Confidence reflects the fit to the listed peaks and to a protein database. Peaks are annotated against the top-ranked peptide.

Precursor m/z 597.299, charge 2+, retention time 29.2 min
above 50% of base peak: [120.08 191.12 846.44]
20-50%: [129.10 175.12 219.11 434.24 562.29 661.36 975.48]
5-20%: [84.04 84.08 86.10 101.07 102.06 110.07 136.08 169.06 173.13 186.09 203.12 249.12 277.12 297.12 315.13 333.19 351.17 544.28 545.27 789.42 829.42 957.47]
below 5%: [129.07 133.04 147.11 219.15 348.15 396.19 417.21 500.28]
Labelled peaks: 175.12 = y_1+ +R, 333.19 = y_3+ +GT, 434.24 = y_4+ +T, 562.29 = y_5+ +Q, 661.36 = y_6+ +V, 789.42 = y_7+ +Q, 846.44 = y_8+ +G, 975.48 = y_9+ +E, 219.11 = b_2+ +AF, 348.15 = b_3+ +E, 417.21 = y_4-NH3+, 544.28 = y_5-H2O+, 545.27 = y_5-NH3+, 829.42 = y_8-NH3+, 957.47 = y_9-H2O+, 191.12 = a_2+, 186.09 = internal GQ, 249.12 = internal FE-CO, 277.12 = internal FE, 297.12 = internal EGQ-H2O, 315.13 = internal EGQ, 84.04 = imm(E-H2O), 101.07 = imm(Q), 102.06 = imm(E), 120.08 = imm(F)
Candidate sequences: {"AFEGQVQTGTR": "confident, 99%"}
PTMs: none
Formula: C50H80N16O18
Theoretical neutral mass: 1192.5836 Da
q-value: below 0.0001
Protein match: Solute carrier family 2, facilitated glucose transporter member 3 (SLC2A3, P47843)
Position in protein: 464-474
Organism: Ovis aries
Order not shown by the fragments: A1-F2, G9-T10

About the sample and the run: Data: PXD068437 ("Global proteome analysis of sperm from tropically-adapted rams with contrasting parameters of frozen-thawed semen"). Taxonomy: Ovis aries. The sample: strain: hair sheep. The enzyme used for digestion was trypsin. Tandem mass spectra were obtained on Q Exactive Plus.